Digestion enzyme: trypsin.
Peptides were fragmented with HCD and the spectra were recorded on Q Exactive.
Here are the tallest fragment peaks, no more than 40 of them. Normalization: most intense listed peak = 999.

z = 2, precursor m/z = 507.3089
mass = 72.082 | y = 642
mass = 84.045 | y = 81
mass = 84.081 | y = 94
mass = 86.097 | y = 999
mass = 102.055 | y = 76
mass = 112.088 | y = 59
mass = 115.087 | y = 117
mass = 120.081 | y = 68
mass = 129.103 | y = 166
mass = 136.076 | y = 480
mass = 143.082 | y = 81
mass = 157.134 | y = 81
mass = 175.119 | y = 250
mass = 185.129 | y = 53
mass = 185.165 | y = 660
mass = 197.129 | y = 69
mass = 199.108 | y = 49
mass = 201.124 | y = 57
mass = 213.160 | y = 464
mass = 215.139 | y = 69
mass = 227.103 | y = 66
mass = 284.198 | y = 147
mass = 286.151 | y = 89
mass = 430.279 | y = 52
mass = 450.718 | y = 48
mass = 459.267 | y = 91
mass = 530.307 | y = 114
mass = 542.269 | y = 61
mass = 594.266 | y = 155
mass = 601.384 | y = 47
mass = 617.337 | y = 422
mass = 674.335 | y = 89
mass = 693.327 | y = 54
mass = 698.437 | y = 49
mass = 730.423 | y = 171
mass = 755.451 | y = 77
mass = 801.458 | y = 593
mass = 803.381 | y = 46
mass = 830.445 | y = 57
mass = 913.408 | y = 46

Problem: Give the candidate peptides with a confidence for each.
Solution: LVALSAGVQR, 0.99

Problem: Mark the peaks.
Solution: immonium L/I 86.097, a2 185.165, immonium V 72.082, y8 801.458, b2 213.160, y6 617.337, y1 175.119, y7 730.423, b3 284.198, y5 530.307, y4 459.267, y2-17 286.151, immonium Q-17 84.045, int AL-28 157.134, immonium R-17 112.088, int LS 201.124, int AL 185.129

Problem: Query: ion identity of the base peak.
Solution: The identity of the m/z 86.097 peak is immonium L/I: the immonium ion of leucine or isoleucine.

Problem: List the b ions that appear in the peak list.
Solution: b2 and b3.

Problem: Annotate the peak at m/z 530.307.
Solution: The identity of the m/z 530.307 peak is y5: the last 5 residues (AGVQR), charge 1+.